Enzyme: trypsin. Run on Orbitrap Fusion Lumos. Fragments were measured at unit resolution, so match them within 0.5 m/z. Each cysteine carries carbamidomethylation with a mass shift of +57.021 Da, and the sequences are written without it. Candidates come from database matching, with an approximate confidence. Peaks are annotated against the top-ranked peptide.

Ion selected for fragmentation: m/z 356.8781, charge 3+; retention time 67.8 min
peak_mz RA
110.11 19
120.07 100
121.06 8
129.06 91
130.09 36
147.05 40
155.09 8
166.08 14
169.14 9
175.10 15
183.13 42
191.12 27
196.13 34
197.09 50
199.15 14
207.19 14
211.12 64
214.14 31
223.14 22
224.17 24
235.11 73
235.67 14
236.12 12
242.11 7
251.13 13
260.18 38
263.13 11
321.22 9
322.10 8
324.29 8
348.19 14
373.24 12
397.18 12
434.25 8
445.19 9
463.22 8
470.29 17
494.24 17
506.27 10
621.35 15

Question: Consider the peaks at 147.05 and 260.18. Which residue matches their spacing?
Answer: A residue mass of 113.08, that of leucine or isoleucine (L/I), matches the observed gap of 113.13.

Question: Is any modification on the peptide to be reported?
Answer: The answer is no.

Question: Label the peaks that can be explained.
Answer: 147.05 [y(1) +K], 260.18 [y(2) +I], 397.18 [y(3) +H], 199.15 [y(3)^2], 494.24 [y(4) +P], 129.06 [y(1)-H2O], 242.11 [y(2)-H2O], 110.11 [imm H], 120.07 [imm F]

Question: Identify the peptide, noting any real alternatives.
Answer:
1. KAFDLPHIK (99%)

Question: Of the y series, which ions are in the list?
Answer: y1, y2, y3 and y4.

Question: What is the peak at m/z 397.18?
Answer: m/z 397.18 represents y(3), namely the last 3 residues (HIK), charge 1+.

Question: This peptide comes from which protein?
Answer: Nicotinate phosphoribosyltransferase (pncB, Q8XDE8), residues 389 to 397.